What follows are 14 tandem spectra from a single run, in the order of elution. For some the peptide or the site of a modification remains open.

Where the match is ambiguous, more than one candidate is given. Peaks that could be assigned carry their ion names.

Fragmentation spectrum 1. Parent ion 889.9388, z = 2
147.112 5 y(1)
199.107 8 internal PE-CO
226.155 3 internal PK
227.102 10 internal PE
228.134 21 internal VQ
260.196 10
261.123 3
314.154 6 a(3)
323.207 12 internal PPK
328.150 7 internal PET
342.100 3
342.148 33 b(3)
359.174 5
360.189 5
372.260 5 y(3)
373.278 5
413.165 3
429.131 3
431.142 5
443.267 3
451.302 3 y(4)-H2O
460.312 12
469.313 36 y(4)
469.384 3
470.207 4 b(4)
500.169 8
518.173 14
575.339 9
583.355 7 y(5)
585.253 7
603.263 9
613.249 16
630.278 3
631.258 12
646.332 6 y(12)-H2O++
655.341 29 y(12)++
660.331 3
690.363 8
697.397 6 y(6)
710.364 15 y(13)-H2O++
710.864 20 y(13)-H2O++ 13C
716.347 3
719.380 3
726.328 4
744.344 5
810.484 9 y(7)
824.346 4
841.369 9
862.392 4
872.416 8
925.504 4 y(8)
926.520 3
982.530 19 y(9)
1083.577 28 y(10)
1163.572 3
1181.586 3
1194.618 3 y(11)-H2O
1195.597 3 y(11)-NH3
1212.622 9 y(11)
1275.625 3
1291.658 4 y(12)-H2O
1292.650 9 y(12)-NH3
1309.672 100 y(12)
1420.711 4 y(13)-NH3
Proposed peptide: C[+39.9949]VVQPETGDLNNPPKK - 70%; else something unlisted - 30%

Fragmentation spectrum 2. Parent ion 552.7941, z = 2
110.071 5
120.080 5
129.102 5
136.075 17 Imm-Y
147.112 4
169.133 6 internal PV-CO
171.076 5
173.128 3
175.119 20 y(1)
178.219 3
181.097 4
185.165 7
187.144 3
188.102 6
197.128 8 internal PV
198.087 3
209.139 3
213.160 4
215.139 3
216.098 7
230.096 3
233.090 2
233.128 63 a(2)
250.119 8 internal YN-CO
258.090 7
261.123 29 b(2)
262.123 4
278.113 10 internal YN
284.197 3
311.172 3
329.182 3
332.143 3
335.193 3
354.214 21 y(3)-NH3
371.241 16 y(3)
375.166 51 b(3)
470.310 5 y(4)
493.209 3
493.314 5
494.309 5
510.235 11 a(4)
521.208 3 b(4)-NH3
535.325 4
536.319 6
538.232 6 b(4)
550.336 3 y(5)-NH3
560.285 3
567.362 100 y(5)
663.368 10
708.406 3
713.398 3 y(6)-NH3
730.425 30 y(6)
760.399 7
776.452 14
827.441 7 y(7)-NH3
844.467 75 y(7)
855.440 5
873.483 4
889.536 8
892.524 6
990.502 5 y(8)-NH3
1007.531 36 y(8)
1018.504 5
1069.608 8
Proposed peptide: PYNYPVPVR - 99%
Chemical formula: C53H77N13O13
Intensity explained: 73%
From protein: NADH dehydrogenase [ubiquinone] 1 alpha subcomplex subunit 3 (NDUFA3, O95167)
Specificity: one end was not made by the enzyme

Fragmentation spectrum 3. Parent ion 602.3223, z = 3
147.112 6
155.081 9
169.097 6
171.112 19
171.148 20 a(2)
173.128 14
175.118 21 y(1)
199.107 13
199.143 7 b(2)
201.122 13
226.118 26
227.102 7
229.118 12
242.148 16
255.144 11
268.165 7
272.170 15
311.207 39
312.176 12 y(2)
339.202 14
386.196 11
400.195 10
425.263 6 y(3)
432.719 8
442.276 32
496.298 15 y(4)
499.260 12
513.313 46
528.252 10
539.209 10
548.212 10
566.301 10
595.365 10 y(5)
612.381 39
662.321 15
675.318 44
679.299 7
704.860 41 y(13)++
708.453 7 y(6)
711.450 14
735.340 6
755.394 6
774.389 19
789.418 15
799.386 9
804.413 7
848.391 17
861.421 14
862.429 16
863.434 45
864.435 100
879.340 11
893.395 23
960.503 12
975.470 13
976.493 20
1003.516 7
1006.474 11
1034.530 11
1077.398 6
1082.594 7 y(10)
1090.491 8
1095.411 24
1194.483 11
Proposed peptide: VVPTPNN[+0.9840]GSTELVALHR - 75%; else VVPTPN[+0.9840]NGSTELVALHR - 10%
From protein: Endoplasmic reticulum transmembrane helix translocase (ATP13A1, Q9HD20)

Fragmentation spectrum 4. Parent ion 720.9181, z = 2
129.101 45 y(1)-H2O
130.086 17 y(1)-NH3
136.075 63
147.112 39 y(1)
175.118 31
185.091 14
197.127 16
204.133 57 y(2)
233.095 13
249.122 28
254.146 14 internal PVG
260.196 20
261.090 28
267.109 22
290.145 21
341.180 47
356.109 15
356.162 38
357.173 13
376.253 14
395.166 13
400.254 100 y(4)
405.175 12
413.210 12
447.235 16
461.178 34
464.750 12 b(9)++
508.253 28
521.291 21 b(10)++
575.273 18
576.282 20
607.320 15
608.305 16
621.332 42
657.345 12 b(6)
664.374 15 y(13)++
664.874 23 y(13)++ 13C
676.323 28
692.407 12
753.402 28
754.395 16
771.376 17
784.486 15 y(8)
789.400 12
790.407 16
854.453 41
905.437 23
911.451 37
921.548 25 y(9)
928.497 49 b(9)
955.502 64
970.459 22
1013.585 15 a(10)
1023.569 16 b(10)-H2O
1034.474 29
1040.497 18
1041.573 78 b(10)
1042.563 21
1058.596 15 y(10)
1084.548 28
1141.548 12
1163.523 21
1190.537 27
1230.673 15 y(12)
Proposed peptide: LPTAHHTLGLPVGK - 99%
Chemical formula: C66H109N19O17
Intensity explained: 35%
From protein: NADH-cytochrome b5 reductase 1 (CYB5R1, Q9UHQ9)
Specificity: one end was not made by the enzyme

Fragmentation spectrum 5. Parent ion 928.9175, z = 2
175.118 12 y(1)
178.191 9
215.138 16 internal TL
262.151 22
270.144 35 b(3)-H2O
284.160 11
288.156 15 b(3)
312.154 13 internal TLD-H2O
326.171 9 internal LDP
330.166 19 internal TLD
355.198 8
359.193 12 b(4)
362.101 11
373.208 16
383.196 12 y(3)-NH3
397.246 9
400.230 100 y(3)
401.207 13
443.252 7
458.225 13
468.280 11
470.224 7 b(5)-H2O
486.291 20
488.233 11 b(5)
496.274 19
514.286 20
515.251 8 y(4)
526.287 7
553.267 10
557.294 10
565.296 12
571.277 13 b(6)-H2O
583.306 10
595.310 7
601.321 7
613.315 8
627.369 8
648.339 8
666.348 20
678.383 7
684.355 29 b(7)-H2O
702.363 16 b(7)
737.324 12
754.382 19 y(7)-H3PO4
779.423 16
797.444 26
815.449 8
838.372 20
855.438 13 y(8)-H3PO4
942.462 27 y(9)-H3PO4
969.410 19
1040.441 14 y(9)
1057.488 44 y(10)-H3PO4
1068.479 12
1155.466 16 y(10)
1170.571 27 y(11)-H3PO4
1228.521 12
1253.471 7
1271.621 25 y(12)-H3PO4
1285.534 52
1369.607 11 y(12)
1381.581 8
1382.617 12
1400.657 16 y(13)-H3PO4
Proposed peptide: SSLAETLDSTGS[+79.9663]LDPQR - 95%
Chemical formula: C72H122N21O34P
Intensity explained: 51%
From protein: Solute carrier family 23 member 2 (SLC23A2, Q9UGH3)

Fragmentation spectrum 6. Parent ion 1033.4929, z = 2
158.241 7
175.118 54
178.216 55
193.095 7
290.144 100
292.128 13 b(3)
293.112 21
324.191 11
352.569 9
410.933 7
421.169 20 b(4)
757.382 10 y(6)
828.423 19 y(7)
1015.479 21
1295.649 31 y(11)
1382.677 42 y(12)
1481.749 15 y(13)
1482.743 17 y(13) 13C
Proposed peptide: AGYEYVSPEQLAGFDKYK with an M+1 precursor - 90%
Chemical formula: C96H137N21O30
Intensity explained: 37%
From protein: Ethanolaminephosphotransferase 1 (SELENOI, Q9C0D9)

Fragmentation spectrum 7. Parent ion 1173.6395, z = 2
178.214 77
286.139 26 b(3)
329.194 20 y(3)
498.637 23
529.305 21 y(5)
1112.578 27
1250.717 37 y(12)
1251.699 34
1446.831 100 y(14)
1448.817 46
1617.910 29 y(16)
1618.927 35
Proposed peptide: ADVLTTGAGNPVGD[-18.0106]KLNVITVGPR - 35%; else something unlisted - 65%

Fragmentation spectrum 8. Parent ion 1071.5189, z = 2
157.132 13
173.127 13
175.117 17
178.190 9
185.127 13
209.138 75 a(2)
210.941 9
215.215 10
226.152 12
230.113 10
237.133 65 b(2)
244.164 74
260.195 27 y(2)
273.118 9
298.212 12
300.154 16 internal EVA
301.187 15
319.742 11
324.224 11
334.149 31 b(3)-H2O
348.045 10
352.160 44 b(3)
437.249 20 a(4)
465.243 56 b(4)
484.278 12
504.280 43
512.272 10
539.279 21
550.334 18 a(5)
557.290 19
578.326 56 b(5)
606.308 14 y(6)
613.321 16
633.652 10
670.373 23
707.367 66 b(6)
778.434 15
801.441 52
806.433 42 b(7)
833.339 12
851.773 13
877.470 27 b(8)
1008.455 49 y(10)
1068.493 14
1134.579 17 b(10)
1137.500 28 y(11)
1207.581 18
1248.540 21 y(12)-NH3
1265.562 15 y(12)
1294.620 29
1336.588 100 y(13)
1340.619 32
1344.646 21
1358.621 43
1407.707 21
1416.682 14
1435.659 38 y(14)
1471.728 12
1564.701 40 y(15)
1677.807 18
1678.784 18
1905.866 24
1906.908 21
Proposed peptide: HVDLLEVAQETD[-18.0106]GFSGSDLK - 60%; else HVDLLEVAQET[-18.0106]DGFSGSDLK - 25%; else something unlisted - 15%
From protein: Outer mitochondrial transmembrane helix translocase (ATAD1, Q8NBU5)

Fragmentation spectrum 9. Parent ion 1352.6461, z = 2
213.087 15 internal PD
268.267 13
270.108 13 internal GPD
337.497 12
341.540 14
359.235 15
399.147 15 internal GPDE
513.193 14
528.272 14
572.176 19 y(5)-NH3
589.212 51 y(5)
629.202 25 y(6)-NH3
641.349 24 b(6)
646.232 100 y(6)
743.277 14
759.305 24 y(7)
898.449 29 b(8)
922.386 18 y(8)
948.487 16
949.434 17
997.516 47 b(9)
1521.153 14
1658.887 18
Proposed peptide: TPSLLEQEVKPSTELEYLGPDEND with an M+1 precursor - 90%
Chemical formula: C117H183N27O46
Intensity explained: 70%
From protein: Solute carrier family 2, facilitated glucose transporter member 4 (SLC2A4, P14672)

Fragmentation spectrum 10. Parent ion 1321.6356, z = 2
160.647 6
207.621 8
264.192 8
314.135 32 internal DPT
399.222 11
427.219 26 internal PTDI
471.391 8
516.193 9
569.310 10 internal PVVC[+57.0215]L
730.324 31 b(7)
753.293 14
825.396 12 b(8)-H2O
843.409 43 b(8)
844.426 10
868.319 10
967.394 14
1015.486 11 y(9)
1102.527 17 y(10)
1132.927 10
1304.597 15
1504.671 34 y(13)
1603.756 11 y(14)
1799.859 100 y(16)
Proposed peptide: LTSDPTDIPVVC[+57.0215]LESDN[-17.0265]GNIMIQK - 15%; else LTSDPTDIPVVC[+57.0215]LESDNGN[-17.0265]IMIQK - 15%; else LTSDPTDIPVVC[+57.0215]LESDNGNIMIQ[-17.0265]K - 5%; else something unlisted - 65%

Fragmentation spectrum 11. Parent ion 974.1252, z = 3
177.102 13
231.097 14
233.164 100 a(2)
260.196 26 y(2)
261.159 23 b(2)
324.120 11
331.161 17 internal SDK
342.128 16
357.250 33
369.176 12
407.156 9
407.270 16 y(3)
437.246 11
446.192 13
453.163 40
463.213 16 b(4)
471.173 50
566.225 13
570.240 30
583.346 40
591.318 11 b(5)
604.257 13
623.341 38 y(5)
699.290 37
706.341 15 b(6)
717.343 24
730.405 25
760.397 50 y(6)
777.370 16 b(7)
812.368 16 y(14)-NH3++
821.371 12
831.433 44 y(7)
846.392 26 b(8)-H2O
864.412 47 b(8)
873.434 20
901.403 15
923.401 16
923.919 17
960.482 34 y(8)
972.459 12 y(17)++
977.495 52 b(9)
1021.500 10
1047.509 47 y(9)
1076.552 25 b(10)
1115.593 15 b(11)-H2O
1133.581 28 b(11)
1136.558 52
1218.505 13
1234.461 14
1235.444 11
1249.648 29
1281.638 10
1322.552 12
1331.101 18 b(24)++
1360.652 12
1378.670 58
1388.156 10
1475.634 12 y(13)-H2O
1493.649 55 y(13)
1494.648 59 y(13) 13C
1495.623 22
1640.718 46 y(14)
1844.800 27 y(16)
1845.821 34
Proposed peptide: FISDKDASIVGFFD[-18.0106]DSFSEAHSEFLK - 40%; else FISDKDASIVGFFDD[-18.0106]SFSEAHSEFLK - 40%; else FISDKDASIVGFFDDS[-18.0106]FSEAHSEFLK - 10%
From protein: Protein disulfide-isomerase A3 (PDIA3, P30101)

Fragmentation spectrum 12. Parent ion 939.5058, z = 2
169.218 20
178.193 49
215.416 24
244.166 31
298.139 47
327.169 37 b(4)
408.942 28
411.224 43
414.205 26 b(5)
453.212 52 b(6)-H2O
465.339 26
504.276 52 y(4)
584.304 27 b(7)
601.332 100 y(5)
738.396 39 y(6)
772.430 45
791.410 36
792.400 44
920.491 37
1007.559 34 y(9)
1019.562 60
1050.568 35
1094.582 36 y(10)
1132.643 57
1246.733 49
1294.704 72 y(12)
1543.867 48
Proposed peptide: [+27.9949]-AGLGSGLSLSGLVHPELSR - 30%; else AGLGS[+27.9949]GLSLSGLVHPELSR - 5%; else something unlisted - 65%

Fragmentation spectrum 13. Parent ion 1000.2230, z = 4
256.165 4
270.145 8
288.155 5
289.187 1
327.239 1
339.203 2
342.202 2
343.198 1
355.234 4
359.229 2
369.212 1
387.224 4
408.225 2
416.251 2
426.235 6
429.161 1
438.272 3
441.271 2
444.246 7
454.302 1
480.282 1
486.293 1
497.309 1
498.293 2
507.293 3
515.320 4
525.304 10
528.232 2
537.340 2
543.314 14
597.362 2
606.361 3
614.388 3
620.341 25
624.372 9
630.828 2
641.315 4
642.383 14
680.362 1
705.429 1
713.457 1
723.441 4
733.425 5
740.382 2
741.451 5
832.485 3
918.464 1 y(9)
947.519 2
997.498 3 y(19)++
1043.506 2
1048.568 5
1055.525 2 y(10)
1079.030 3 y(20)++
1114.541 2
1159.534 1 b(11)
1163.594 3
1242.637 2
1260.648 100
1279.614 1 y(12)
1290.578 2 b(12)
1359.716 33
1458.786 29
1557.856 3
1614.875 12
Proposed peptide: ASLYLSTHN[+0.9840]GNMYTSSLYGC[+57.0215]LASLLSHHSAQELAGSR - 40%; else ASLYLSTHNGN[+0.9840]MYTSSLYGC[+57.0215]LASLLSHHSAQELAGSR - 10%; else something unlisted - 50%

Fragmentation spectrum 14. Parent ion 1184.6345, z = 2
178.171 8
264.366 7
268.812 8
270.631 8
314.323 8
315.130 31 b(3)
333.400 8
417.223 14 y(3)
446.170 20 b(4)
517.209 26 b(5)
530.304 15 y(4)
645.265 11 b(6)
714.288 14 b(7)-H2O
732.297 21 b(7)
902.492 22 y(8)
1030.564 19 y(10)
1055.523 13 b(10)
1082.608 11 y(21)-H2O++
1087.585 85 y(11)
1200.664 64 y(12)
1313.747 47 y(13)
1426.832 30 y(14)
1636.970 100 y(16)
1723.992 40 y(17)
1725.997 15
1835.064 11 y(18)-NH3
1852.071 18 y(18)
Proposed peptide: N[+0.9840]AQMAQSPILLLGGAASTLLQNR - 80%; else NAQ[+0.9840]MAQSPILLLGGAASTLLQNR - 15%
From protein: 2-hydroxyacyl-CoA lyase 2 (ILVBL, A1L0T0)

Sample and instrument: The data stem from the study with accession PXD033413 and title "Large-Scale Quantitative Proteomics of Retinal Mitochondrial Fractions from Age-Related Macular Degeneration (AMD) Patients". The analysed material came from Homo sapiens. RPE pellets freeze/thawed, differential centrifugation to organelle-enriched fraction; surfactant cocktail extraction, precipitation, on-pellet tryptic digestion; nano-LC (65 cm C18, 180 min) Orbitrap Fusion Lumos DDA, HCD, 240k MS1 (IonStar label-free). The sample: material: retinal pigment epithelium, organelle-enriched fraction; clinical group: early AMD (Minnesota Grading System stage 2). Enzyme: trypsin. Recorded on Orbitrap Fusion Lumos.